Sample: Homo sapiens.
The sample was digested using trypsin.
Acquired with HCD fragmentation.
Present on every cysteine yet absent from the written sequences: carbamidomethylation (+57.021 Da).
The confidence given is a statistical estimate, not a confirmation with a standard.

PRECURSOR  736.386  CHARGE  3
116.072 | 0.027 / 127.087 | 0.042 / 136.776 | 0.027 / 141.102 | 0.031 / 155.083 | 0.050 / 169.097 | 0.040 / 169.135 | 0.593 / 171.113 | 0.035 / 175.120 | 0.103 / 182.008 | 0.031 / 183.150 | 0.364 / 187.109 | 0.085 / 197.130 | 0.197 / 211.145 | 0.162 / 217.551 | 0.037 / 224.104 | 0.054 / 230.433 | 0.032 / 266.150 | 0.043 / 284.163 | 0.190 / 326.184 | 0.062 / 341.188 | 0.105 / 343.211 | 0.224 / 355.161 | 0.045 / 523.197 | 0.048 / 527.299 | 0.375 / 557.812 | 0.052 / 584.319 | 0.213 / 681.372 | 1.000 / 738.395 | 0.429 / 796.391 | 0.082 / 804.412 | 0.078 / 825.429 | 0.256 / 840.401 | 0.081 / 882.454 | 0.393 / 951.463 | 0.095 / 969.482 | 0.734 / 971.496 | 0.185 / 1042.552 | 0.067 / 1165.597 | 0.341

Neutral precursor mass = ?
2206.136 Da; that is (m/z − 1.00728) times 3.

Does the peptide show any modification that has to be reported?
No, none.

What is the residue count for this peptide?
24 residues long.

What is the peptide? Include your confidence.
PLPTSSTSSLAPVSGSGPGPSPAR - high

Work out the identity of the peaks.
y1 (175.12), y3 (343.21), y5 (527.30), y6 (584.32), y7 (681.37), y7(2+) (341.19), y8 (738.40), y9 (825.43), y10 (882.45), y11 (969.48), y13 (1165.60), b2 (211.15), b11 (1042.55), y3-NH3 (326.18), y11-H2O (951.46), y18-NH3(2+) (804.41), a2 (183.15), int(GP-CO) (127.09), int(AP-CO) (141.10), int(GP) (155.08), int(AP) (169.10), int(PV-CO) (169.14), int(VS) (187.11), int(PV) (197.13), int(PVS-H2O) (266.15), int(PVS) (284.16)

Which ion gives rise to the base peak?
The ion at m/z 681.372 is y7, corresponding to the last 7 residues (PGPSPAR), charge 1+.

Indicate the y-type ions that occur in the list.
y1, y3, y5, y6, y7, y8, y9, y10, y11 and y13.

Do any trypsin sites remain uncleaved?
No site was missed.

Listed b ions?
b2 and b11.